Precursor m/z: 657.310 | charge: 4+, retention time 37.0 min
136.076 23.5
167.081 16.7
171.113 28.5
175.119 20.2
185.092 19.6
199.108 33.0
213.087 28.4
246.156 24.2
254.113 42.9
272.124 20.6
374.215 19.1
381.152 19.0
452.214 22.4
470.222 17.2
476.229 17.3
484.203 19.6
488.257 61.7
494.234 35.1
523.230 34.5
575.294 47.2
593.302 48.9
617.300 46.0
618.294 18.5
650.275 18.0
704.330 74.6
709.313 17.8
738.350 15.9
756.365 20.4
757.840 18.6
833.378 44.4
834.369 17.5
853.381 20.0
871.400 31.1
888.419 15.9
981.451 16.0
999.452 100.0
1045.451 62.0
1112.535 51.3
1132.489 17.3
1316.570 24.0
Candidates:
#1 EGGHIVYDQLPTPSSPDESENQAR 90%
Monoisotopic mass: 2625.1943 Da | Share of listed intensity explained: 95% | Backbone bonds with an ion: 18 of 23 | Species: Homo sapiens | Measured neutral mass: 2625.211 Da
Peak labels:
Y immonium	136.076
internal-PS-H2O	167.081
internal-PT-CO	171.113
y1	175.119
internal-PS	185.092
internal-PT	199.108
internal-PD	213.087
y2	246.156
internal-PSS-H2O	254.113
internal-PSS	272.124
y3	374.215
b4	381.152
internal-PTPSS	470.222
b5-H2O	476.229
internal-PSSPD	484.203
y4	488.257
b5	494.234
y9(2+)	523.230
b6-H2O	575.294
b6	593.302
y5	617.300
y12-NH3(2+)	650.275
y6	704.330
y13(2+)	709.313
b7-H2O	738.350
b7	756.365
y14(2+)	757.840
y7	833.378
b8-H2O	853.381
b8	871.400
b17-H2O(2+)	888.419
b9-H2O	981.451
b9	999.452
y9	1045.451
b10	1112.535
y10	1132.489
y12	1316.570

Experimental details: The biological material was derived from Homo sapiens. Peptides were generated by digestion with trypsin. Fragmentation | HCD.